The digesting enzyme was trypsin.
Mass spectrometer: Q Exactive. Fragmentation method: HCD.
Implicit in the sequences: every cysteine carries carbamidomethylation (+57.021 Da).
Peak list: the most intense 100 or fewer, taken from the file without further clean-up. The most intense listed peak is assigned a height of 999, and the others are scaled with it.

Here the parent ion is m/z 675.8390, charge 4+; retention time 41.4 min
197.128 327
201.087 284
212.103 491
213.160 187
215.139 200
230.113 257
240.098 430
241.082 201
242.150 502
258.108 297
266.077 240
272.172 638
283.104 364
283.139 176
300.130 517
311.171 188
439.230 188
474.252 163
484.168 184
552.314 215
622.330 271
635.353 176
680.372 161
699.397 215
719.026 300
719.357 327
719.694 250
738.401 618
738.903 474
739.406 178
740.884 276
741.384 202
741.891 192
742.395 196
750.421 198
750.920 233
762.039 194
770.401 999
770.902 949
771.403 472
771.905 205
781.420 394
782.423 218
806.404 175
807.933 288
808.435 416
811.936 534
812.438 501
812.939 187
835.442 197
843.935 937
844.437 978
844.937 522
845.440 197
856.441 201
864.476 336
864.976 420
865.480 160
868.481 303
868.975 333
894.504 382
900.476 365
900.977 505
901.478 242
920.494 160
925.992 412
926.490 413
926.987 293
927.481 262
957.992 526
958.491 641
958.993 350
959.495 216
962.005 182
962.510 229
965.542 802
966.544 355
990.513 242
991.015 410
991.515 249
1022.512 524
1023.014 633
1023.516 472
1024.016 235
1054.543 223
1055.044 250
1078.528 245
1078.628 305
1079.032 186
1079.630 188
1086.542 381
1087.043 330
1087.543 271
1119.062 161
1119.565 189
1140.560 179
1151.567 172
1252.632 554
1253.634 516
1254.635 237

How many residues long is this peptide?
23 residues.

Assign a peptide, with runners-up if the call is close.
VAASAEQEDLFGTIREM(+15.99)YQKLER
Chance of being right: 99%

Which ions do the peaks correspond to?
{"212.103": "internal-AAS-H2O", "230.113": "internal-AAS", "242.150": "b3", "311.171": "b4-H2O", "738.401": "y12-CH4SO++", "738.903": "y12-CH4SO++ isotope", "739.406": "y12-CH4SO++ 2nd isotope", "762.039": "b20+++", "770.401": "y12++", "770.902": "y12++ isotope", "771.403": "y12++ 2nd isotope", "771.905": "y12++ 3rd isotope", "811.936": "y13-CH4SO++", "812.438": "y13-CH4SO++ isotope", "812.939": "y13-CH4SO++ 2nd isotope", "843.935": "y13++", "844.437": "y13++ isotope", "844.937": "y13++ 2nd isotope", "845.440": "y13++ 3rd isotope", "868.481": "y14-CH4SO++", "868.975": "y14-CH4SO++ isotope", "900.476": "y14++", "900.977": "y14++ isotope", "901.478": "y14++ 2nd isotope", "925.992": "y15-CH4SO++", "926.490": "y15-CH4SO++ isotope", "926.987": "y15-CH4SO++ 2nd isotope", "927.481": "y15-CH4SO++ 3rd isotope", "957.992": "y15++", "958.491": "y15++ isotope", "958.993": "y15++ 2nd isotope", "959.495": "y15++ 3rd isotope", "990.513": "y16-CH4SO++", "991.015": "y16-CH4SO++ isotope", "991.515": "y16-CH4SO++ 2nd isotope", "1022.512": "y16++", "1023.014": "y16++ isotope", "1023.516": "y16++ 2nd isotope", "1024.016": "y16++ 3rd isotope", "1054.543": "y17-CH4SO++", "1055.044": "y17-CH4SO++ isotope", "1086.542": "y17++", "1087.043": "y17++ isotope", "1087.543": "y17++ 2nd isotope"}

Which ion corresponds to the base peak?
Peak at m/z 770.401, assigned y12++: the last 12 residues (GTIREMYQKLER), charge 2+.

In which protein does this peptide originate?
Ribosome-associated inhibitor A (raiA, B6EGD2), residues 63 to 85.

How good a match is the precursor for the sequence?
Calc. m/z 675.8379, error +1.6 ppm.

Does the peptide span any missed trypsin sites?
Missed cleavages: 2; C-terminal to R15 and K20.